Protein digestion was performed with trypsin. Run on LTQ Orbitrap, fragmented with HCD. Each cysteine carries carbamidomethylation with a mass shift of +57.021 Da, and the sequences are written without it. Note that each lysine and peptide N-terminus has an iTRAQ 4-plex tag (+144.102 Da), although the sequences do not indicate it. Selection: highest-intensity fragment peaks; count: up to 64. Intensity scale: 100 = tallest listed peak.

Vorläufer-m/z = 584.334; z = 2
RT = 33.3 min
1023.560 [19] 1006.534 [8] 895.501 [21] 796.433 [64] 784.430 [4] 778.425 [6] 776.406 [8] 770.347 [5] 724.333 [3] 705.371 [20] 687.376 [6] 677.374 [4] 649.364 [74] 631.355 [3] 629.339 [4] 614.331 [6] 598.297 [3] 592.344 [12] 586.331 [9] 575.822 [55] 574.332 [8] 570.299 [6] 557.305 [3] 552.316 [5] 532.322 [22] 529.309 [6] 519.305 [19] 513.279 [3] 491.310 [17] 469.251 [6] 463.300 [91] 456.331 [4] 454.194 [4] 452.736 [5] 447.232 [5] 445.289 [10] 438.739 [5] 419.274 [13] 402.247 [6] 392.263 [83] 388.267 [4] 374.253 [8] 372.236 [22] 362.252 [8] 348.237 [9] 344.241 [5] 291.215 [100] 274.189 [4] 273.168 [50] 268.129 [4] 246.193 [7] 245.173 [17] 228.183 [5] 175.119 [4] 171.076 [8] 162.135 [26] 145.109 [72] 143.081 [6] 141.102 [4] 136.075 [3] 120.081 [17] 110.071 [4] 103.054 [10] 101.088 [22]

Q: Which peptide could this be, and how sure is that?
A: QVFGEATK (firm)

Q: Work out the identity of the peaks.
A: F immonium 120.08, intact tag 145.11, a1+ 245.17, b1+ 273.17, y1-NH3+ 274.19, y1+ 291.22, a2+ 344.24, b2+ 372.24, y2-H2O+ 374.25, y2+ 392.26, y3-H2O+ 445.29, y3+ 463.30, a3+ 491.31, b3+ 519.31, y4-H2O+ 574.33, precursor-NH3++ 575.82, y4+ 592.34, y5-H2O+ 631.36, y5+ 649.36, a5+ 677.37, b5+ 705.37, b6+ 776.41, y6-H2O+ 778.43, y6+ 796.43, y7+ 895.50

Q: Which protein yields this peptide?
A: Cathepsin D (CTSD, P07339), residues 177 to 184.

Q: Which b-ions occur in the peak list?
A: b1, b2, b3, b5 and b6.

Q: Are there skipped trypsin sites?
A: None present.